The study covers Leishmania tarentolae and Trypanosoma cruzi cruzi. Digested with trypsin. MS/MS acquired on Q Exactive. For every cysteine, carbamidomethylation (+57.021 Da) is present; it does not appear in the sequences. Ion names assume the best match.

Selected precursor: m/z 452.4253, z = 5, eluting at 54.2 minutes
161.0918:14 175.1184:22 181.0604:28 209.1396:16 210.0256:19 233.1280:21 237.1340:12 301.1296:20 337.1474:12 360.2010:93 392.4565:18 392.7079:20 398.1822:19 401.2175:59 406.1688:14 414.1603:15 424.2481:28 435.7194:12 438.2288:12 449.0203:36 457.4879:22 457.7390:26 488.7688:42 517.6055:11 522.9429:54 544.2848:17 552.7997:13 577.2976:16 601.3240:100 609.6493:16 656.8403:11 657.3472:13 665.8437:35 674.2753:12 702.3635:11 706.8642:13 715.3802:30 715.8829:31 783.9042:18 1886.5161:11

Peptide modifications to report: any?
No.

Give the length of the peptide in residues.
The peptide has 19 residues.

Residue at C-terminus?
Arginine, i.e. R.

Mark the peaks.
175.1184 [y1] | 209.1396 [int HV-28] | 237.1340 [int HV] | 301.1296 [int YH] | 360.2010 [y6^2] | 398.1822 [int PYH] | 401.2175 [y10^3] | 406.1688 [b7-18^2] | 414.1603 [b4-18] | 424.2481 [y7^2] | 449.0203 [parent-17^5] | 488.7688 [y8^2] | 522.9429 [y13^3] | 544.2848 [y9-17^2] | 552.7997 [y9^2] | 577.2976 [y14^3] | 601.3240 [y10^2] | 609.6493 [y15^3] | 656.8403 [y11-18^2] | 657.3472 [y11-18^2+i] | 665.8437 [y11^2] | 674.2753 [b6-18] | 702.3635 [y6-17] | 706.8642 [y12-17^2] | 715.3802 [y12^2] | 715.8829 [y12^2+i] | 783.9042 [y13^2]

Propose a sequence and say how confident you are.
#1 QDSTPYHVEPQEKPAYRGR | 99%

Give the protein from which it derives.
Putative Mitochondrial ribosomal protein S18 (C3747_57g66, A0A2V2WV26, Trypanosoma cruzi), residues 33 to 51 (other genes whose proteins hold it: 2).